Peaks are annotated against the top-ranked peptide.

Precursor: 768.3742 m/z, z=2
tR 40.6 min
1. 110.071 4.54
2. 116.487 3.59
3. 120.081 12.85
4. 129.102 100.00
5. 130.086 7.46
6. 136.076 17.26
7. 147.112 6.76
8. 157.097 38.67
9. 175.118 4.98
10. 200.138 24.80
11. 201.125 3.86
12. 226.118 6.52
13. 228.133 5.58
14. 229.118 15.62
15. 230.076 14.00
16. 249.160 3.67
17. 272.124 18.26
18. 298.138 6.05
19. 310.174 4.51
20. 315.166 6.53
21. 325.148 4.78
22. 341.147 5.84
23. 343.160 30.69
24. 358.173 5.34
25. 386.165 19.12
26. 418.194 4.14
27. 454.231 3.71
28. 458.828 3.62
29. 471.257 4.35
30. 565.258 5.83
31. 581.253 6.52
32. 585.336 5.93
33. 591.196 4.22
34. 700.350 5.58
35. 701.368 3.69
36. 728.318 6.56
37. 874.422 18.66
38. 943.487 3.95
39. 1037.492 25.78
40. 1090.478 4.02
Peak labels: 147.11 [y1], 310.17 [y2], 585.34 [y4], 874.42 [y7], 1037.49 [y8], 157.10 [b1], 272.12 [b2], 386.17 [b3], 130.09 [y1-NH3], 129.10 [a1], 358.17 [a3], 200.14 [internal-NI-CO], 228.13 [internal-NI], 230.08 [internal-DN], 343.16 [internal-DNI], 418.19 [internal-SSDK], 120.08 [immonium F], 136.08 [immonium Y]
Sequence: (carb)-LDNIYSSDKFYK
Estimated confidence: 0.99
Precursor error: +2.3 ppm; Explained intensity: 75%; Cleavages seen: 8 of 11; From protein: Apolipoprotein B-100 (APOB, P04114); Organism: Homo sapiens; Precursor neutral mass: 1534.734 Da; Residues the ladder does not order: S6-D8, K9-F10

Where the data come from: Species of origin: Homo sapiens. Peptides were produced with trypsin as the protease. The peptide ions were fragmented by HCD.